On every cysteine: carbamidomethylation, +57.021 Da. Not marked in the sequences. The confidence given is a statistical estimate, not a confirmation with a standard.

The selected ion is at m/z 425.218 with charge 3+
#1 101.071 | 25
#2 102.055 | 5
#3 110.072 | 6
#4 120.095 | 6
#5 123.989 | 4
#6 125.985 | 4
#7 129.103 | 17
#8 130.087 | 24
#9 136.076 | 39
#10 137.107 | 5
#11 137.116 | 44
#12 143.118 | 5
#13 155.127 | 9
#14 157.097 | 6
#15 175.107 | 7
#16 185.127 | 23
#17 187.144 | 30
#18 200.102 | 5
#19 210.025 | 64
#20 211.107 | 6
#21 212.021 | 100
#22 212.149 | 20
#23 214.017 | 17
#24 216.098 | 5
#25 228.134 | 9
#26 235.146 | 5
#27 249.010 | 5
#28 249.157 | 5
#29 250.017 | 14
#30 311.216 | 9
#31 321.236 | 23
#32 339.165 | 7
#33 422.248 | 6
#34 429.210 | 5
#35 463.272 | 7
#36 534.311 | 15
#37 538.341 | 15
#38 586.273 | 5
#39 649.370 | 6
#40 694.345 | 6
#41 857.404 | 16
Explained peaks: 185.13 (y1), 321.24 (y2), 694.35 (y5), 857.40 (y6), 429.21 (y6++), 339.17 (y5-NH3++), 175.11 (a2), 102.06 (immonium E), 136.08 (immonium Y)
Peptide call: TTTIYEEDK[Label:13C(6)15N(2)]R[Label:13C(6)15N(4)] (prob. 0.50)

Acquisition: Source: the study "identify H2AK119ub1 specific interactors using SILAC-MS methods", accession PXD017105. The sample was prepared from Homo sapiens. Sample conditions: strain: HEK293T; material: nuclear extract pull-down; extract: mononucleosome pull-down, in-gel digest; bait: H2AK119ub1 mononucleosome and unmodified H2A mononucleosome mixed. Digestion was done with trypsin. The measurements used Q Exactive as the mass spectrometer and HCD for fragmentation.